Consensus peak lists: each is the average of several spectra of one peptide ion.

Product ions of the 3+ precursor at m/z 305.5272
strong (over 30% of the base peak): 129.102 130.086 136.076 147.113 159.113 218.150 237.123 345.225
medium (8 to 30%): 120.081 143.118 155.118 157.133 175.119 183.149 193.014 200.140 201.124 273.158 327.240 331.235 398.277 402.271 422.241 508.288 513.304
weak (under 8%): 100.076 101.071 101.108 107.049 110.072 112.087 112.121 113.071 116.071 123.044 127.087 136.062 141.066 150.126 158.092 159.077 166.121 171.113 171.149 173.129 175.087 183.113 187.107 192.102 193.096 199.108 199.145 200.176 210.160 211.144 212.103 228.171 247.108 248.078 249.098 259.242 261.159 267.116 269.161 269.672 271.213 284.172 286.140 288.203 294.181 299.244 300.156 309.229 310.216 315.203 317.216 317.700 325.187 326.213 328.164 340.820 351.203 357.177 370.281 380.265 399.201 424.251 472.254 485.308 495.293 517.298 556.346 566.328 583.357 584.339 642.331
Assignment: KVVADAIAK
Match confidence: 0.99
Mods: none
Chemical formula: C41H75N11O12
Calculated mass: 913.5597 Da
Organism: Escherichia coli
Residues the ladder does not order: K1-V2
Explained peaks:
147.113  y1 +K
218.150  y2 +A
331.235  y3 +I
166.121  y3++
402.271  y4 +A
517.298  y5 +D
228.171  b2 +KV
327.240  b3 +V
398.277  b4 +A
513.304  b5 +D
584.339  b6 +A
129.102  y1-H2O
130.086  y1-NH3
200.140  y2-H2O
201.124  y2-NH3
210.160  b2-H2O
211.144  b2-NH3
309.229  b3-H2O
310.216  b3-NH3
155.118  b3-H2O++
380.265  b4-H2O
495.293  b5-H2O
566.328  b6-H2O
101.108  a1
200.176  a2
299.244  a3
370.281  a4
485.308  a5
556.346  a6
286.140  VAD internal
300.156  DAI internal
357.177  VADA internal

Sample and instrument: The sample was taken from Escherichia coli. Fragmentation: HCD.